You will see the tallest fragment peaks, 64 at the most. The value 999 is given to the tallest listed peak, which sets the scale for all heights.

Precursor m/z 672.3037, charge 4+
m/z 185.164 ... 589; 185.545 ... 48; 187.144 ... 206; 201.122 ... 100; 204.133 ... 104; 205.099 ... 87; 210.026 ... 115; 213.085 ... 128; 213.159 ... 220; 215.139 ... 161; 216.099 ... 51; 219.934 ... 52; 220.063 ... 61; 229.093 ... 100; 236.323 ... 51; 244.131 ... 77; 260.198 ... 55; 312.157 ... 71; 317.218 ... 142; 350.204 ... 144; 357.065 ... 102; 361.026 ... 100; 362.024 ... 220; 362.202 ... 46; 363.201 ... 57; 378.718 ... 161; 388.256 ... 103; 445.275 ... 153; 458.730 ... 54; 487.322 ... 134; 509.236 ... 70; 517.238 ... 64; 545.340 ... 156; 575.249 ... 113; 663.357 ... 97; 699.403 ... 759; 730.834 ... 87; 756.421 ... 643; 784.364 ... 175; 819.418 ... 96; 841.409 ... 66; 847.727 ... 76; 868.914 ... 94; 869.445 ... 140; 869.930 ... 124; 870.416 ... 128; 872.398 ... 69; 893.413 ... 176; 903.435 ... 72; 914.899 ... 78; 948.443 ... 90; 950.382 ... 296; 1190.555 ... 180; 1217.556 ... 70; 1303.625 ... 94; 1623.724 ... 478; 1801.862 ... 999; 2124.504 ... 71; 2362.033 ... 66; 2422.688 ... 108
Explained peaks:
* 756.421 = y(7)
* 1623.724 = y(14)
* 950.382 = b(10)
* 378.718 = y(7)^2
* 317.218 = y(3)
* 487.322 = y(5)
* 388.256 = y(4)
* 868.914 = y(15)^2
* 730.834 = y(13)^2
* 205.099 = b(2)
* 1217.556 = y(11)
* 260.198 = y(2)
* 458.730 = y(8)^2
ID: FGGKDTDGDGIYDKDDAC[+57.0215]PD[+57.0215]VAGLK
Chance of being right: 20%
Competing matches: FGGKDTDGDGIYDKDD[+57.0215]AC[+57.0215]PDVAGLK (prob. 10%); FGGKDTDGDGIYDKD[+57.0215]DAC[+57.0215]PDVAGLK (prob. 10%); another sequence or form (prob. 60%)
The doubt is over which residue is modified.

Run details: The biological material was derived from Flavobacterium johnsoniae. Sample details: strain: CJ1827 (streptomycin-resistant derivative of ATCC 17061); material: cell lysate; medium: Casitone Yeast Extract (CYE); extract: anti-GFP co-immunoprecipitation after DSSO cross-linking. The protein sample was treated with trypsin for digestion. Mass spectrometer: Q Exactive Plus. Fragments with a clear isotope pattern were recalculated as singly charged ions.